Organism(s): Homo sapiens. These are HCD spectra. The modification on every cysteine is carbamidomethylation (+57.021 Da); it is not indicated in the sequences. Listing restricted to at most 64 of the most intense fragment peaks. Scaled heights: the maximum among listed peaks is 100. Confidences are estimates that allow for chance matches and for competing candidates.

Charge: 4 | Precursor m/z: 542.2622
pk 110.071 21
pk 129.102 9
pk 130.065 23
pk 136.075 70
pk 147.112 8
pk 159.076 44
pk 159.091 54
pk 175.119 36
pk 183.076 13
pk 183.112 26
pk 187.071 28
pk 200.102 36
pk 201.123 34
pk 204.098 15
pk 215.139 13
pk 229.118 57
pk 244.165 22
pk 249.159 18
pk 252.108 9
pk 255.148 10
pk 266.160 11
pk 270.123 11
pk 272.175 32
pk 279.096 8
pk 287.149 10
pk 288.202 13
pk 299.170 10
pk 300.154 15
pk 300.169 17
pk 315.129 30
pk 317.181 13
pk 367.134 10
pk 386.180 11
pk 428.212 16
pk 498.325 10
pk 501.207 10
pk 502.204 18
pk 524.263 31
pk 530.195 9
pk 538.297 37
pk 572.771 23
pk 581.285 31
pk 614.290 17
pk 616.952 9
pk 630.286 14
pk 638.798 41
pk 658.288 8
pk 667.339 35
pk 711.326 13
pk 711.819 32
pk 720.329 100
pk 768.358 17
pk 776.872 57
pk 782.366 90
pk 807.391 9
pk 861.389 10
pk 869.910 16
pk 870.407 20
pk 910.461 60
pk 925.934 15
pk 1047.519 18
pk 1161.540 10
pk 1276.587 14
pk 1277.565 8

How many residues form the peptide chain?
17 amino acid residues.

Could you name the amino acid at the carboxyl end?
R (arginine).

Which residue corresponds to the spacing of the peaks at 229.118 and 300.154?
It works out to 71.036, which fits alanine (A) (residue mass 71.037).

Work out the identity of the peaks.
- 175.12: y(1)+
- 288.20: y(2)+
- 538.30: y(4)+
- 667.34: y(5)+
- 782.37: y(6)+
- 910.46: y(7)+
- 1047.52: y(8)+
- 524.26: y(8)++
- 581.29: y(9)++
- 1276.59: y(10)+
- 638.80: y(10)++
- 720.33: y(11)++
- 776.87: y(12)++
- 869.91: y(13)++
- 229.12: b(2)+
- 300.15: b(3)+
- 428.21: b(4)+
- 614.29: b(5)+
- 572.77: y(9)-NH3++
- 630.29: y(10)-NH3++
- 711.33: y(11)-H2O++
- 711.82: y(11)-NH3++
- 768.36: y(12)-NH3++
- 861.39: y(13)-NH3++
- 201.12: a(2)+
- 159.08: int. DA-CO
- 187.07: int. DA
- 200.10: int. AQ
- 252.11: int. NH
- 266.16: int. HK
- 272.18: int. WL-CO
- 279.10: int. YD
- 300.17: int. WL
- 315.13: int. DAQ
- 367.13: int. DNH
- 386.18: int. AQW
- 501.21: int. DAQW
- 530.20: int. YDNH
- 110.07: Imm-H
- 136.08: Imm-Y
- 159.09: Imm-W
- 870.41: y(13)++ iso1

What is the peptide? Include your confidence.
LDAQWLYDNHKDESYLR (99%)